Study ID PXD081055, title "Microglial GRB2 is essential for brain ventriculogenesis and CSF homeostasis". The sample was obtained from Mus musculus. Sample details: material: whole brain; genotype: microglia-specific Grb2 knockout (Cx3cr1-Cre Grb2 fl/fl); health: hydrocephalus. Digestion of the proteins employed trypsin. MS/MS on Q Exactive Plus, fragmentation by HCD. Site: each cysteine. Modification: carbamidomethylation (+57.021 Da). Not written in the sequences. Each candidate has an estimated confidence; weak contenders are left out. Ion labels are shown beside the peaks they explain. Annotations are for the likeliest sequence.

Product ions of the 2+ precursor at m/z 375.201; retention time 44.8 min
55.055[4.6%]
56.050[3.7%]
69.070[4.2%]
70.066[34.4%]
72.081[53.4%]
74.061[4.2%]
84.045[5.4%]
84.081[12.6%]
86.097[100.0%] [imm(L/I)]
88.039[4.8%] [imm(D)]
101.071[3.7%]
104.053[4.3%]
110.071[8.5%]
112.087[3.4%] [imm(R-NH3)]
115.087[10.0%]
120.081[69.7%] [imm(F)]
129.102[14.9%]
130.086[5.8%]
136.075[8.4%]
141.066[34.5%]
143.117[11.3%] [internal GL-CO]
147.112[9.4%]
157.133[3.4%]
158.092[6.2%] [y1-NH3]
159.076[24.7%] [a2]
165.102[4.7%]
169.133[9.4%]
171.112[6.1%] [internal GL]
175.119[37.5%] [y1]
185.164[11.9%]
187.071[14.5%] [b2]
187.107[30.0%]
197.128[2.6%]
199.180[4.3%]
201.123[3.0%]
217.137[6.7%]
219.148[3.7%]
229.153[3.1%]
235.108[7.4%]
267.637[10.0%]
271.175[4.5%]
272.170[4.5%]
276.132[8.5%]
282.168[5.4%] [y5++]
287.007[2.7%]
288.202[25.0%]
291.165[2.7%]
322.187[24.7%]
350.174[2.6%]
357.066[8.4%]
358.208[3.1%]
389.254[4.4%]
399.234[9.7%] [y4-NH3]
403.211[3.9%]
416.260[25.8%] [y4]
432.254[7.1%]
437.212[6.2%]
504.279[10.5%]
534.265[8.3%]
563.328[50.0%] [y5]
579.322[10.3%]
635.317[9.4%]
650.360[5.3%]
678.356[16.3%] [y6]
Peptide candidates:
  ADFGLAR [probable, 85%]
  ADFGALR [outside chance, 5%]
Two adjacent residues could be the other way round.
Modifications: none
Bonds covered: 4 of 6
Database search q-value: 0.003
Cleavage: one end was not made by the enzyme